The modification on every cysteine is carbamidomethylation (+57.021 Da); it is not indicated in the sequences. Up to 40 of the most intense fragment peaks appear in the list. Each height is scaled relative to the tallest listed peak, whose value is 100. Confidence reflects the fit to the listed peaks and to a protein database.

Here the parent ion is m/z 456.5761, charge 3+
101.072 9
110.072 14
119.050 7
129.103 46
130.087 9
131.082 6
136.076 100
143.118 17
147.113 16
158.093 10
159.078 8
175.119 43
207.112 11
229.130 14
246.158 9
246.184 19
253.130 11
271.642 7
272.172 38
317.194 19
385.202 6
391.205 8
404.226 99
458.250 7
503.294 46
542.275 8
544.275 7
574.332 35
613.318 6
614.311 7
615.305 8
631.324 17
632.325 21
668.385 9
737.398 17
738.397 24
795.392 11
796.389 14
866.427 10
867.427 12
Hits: {"KAMQTAYAVSAAR": "99%"}
Mods: none; Chemical formula: C58H98N18O18S; Intensity explained: 58%; Cleavages seen: 7 of 12; Measured neutral mass: 1366.706 Da
Fragment matches:
175.119,y1
246.158,y2
317.194,y3
404.226,y4
503.294,y5
574.332,y6
737.398,y7
631.324,b6
158.093,y1-NH3
229.130,y2-NH3
542.275,b5-H2O
271.642,b5-H2O²⁺
613.318,b6-H2O
131.082,internal SA-CO
159.078,internal SA
101.072,imm. Q
136.076,imm. Y

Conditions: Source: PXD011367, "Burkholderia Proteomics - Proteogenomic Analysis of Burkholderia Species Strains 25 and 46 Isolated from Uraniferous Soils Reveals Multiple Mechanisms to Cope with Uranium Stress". The sample material stems from Burkholderia sp. H5.7(2011). Cell pellets lysed in SDS buffer with freeze-thaw and bead beating; SDS-PAGE lanes cut into four sections, in-gel trypsin digestion; nanoLC C18 60 min gradient, Q Exactive HF data-dependent MS/MS; three technical replicates. Experimental condition: strain: SRS-46; genome: SAMN08567954; material: cells; treatment: untreated (no uranium); dose: 0 µM uranium; time: 1 day; medium: 4 M medium with 0.04% yeast extract. Proteins were subjected to digestion with trypsin.